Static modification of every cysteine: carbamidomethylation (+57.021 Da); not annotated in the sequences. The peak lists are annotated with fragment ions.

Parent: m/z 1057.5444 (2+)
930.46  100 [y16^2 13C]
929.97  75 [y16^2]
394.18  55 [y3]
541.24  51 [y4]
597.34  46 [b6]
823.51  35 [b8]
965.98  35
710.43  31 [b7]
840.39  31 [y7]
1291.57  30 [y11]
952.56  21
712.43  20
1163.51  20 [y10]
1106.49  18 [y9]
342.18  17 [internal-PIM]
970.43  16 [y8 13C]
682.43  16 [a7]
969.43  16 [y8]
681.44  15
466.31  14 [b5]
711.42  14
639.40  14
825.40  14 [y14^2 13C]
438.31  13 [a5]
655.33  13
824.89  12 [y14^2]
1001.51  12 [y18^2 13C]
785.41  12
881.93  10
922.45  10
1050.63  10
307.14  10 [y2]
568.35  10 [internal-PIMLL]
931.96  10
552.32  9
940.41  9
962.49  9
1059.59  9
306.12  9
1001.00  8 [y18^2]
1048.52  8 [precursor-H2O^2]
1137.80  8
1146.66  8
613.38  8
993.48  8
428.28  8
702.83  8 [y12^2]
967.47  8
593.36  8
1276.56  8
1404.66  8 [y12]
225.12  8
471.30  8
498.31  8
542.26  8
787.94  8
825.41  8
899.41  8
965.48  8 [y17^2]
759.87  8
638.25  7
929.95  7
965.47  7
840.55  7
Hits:
* LAAPIMLLQGHEGEIFSCK: confident, 99%
Monoisotopic mass: 2113.0700 Da
Error: +2.0 ppm
Bonds covered: 14 of 18
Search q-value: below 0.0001
Observed mass: 2113.074 Da

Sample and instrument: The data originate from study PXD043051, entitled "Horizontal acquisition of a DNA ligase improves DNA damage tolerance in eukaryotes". The biological source of the sample is Adineta vaga. Sample details: material: whole animal soluble protein extract. Proteins were proteolysed with trypsin. Note that the instrument was timsTOF Pro.